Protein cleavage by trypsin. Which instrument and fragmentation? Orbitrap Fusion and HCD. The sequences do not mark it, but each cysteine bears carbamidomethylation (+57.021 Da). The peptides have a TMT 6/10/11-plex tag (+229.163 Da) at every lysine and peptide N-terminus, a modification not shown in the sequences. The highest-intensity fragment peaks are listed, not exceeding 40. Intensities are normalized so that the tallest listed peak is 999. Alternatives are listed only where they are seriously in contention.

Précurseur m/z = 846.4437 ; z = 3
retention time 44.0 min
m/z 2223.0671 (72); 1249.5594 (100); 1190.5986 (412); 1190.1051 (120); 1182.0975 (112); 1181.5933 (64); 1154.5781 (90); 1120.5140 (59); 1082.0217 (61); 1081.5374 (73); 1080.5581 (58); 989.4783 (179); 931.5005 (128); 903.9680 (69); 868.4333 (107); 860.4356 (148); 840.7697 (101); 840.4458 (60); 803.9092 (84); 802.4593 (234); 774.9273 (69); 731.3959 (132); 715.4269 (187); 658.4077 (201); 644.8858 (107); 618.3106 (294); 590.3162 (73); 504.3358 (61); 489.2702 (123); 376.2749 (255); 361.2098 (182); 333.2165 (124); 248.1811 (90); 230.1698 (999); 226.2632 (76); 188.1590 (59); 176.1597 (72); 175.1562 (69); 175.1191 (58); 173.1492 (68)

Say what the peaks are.
376.2749 is y1 +K, 504.3358 is y2 +Q, 658.4077 is y4 +PG, 715.4269 is y5 +G, 802.4593 is y6 +S, 931.5005 is y7 +E, 644.8858 is y8^2+ +K, 774.9273 is y10^2+ +ME, 903.9680 is y12^2+ +EE, 361.2098 is b1 +M, 489.2702 is b2 +Q, 618.3106 is b3 +E, 731.3959 is b4 +I, 860.4356 is b5 +E, 989.4783 is b6 +E, 1120.5140 is b7 +M, 1249.5594 is b8 +E, 803.9092 is b9^2+ +K, 868.4333 is b10^2+ +E, 1081.5374 is b15^2+, 1080.5581 is y15-NH3^2+, 333.2165 is a1, 590.3162 is a3, 840.4458 is prec-H2O^3+, 840.7697 is prec-NH3^3+, 230.1698 is cleaved tag

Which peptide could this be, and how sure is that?
MQEIEEMEKESGPGQK
Certainty: firm

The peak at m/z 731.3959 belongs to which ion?
The peak at m/z 731.3959 comes from b4, that is, the first 4 residues (MQEI), charge 1+.

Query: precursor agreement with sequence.
The calculated m/z equals 846.4447; accordingly, the error equals -1.1 ppm.